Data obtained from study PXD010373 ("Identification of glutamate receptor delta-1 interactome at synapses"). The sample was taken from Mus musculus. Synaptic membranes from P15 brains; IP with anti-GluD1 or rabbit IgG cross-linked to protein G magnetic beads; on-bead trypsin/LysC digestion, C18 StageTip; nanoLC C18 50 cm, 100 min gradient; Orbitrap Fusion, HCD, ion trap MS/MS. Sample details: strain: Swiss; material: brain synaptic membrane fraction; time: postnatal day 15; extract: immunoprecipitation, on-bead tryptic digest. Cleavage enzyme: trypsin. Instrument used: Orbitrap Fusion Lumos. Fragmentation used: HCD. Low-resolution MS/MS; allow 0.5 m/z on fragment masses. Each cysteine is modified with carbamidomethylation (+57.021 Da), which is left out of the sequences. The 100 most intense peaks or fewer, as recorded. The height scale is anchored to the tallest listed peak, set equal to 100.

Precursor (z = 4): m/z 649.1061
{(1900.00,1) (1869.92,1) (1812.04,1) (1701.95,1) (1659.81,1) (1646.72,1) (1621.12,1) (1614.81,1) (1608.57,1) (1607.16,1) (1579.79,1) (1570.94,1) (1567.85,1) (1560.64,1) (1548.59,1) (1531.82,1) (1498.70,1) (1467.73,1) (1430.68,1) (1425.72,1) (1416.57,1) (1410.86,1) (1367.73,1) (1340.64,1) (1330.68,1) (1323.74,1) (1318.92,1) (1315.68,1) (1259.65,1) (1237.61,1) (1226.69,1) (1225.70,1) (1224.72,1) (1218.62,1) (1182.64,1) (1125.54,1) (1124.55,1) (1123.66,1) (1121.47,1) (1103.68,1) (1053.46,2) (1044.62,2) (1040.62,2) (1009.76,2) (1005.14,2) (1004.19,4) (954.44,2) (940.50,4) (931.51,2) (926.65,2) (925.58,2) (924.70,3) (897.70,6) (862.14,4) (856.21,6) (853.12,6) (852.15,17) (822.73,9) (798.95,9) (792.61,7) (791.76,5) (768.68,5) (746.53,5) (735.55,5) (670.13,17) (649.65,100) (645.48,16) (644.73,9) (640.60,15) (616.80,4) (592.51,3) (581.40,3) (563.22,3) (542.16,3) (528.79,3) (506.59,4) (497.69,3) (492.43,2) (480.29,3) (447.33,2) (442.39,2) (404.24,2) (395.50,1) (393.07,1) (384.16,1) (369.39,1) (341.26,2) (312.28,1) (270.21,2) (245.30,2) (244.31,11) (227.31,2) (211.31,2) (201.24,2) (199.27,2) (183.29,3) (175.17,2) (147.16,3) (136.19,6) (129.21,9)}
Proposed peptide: KATGFAAVHQLLTERWPTTPVNR
Estimated confidence: near certain, 99%
Next best: nothing close
Modified residues: none; Chemical formula: C117H185N35O32; Calculated monoisotopic mass: 2592.3925 Da; Matched intensity: 26%; Bond coverage: 13 of 22; Neutral mass: 2592.395 Da
Fragment annotation: y1 at 175.17 | b4-NH3 at 341.26 | y7++ at 393.07 | b9++ at 442.39 | b10++ at 506.59 | b15+++ at 542.16 | b11++ at 563.22 | y15+++ at 616.80 | precursor-H2O++++ at 644.73 | b13++ at 670.13 | y12++ at 735.55 | b8 at 746.53 | y13++ at 791.76 | y21+++ at 798.95 | y22+++ at 822.73 | y14++ at 856.21 | y15++ at 924.70 | b17++ at 954.44 | y17++ at 1009.76 | b20++ at 1103.68